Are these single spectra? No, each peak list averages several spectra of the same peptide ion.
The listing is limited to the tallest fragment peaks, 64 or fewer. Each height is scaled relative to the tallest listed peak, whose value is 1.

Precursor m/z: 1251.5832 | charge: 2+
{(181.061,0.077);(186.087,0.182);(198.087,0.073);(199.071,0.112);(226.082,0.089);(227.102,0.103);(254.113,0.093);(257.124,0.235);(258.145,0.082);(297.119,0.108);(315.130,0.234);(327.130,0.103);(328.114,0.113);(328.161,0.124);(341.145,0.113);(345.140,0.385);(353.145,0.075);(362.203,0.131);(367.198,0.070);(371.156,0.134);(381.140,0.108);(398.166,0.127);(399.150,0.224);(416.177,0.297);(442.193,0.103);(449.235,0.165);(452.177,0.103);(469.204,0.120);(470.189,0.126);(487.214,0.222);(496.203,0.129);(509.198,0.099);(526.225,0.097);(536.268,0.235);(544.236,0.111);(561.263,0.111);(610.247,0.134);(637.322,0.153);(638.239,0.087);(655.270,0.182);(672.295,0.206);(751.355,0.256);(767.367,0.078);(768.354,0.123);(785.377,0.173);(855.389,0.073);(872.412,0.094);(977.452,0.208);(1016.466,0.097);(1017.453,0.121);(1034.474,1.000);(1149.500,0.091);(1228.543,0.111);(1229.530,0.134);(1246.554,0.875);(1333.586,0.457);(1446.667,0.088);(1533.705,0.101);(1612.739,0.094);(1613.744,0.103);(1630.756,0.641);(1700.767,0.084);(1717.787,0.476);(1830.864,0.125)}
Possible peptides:
- TNEAAGQISPSLSPDGPENTSSSQK (99%)
Modifications: none
Cleavages seen: 18 of 24
Order not shown by the fragments: T1-E3, P17-E18, N19-T20, S23-K25
Assigned peaks: y3 at 362.203; y4 at 449.235; y5 at 536.268; y7 at 751.355; y9 at 977.452; y10 at 1034.474; y11 at 1149.500; y12 at 1246.554; y13 at 1333.586; y14 at 1446.667; y15 at 1533.705; y16 at 1630.756; y17 at 1717.787; y18 at 1830.864; b3 at 345.140; b4 at 416.177; b5 at 487.214; b6 at 544.236; b7 at 672.295; b8 at 785.377; b9 at 872.412; y2-NH3 at 258.145; y10-H2O at 1016.466; y10-NH3 at 1017.453; y12-H2O at 1228.543; y12-NH3 at 1229.530; y16-H2O at 1612.739; y17-NH3 at 1700.767; b2-H2O at 198.087; b2-NH3 at 199.071; b3-H2O at 327.130; b3-NH3 at 328.114; b4-H2O at 398.166; b4-NH3 at 399.150; b5-H2O at 469.204; b5-NH3 at 470.189; b6-H2O at 526.225; b7-NH3 at 655.270; b8-NH3 at 768.354; b9-NH3 at 855.389; GQ internal at 186.087; PE internal at 227.102; AGQ internal at 257.124; NEA-H2O internal at 297.119; NEA internal at 315.130; AAGQ internal at 328.161; PEN internal at 341.145; PENT internal at 442.193; PDGPE internal at 496.203; PDGPEN internal at 610.247; y16-H2O 13C at 1613.744

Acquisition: Taxonomy: Escherichia coli. Method used for fragmentation: HCD.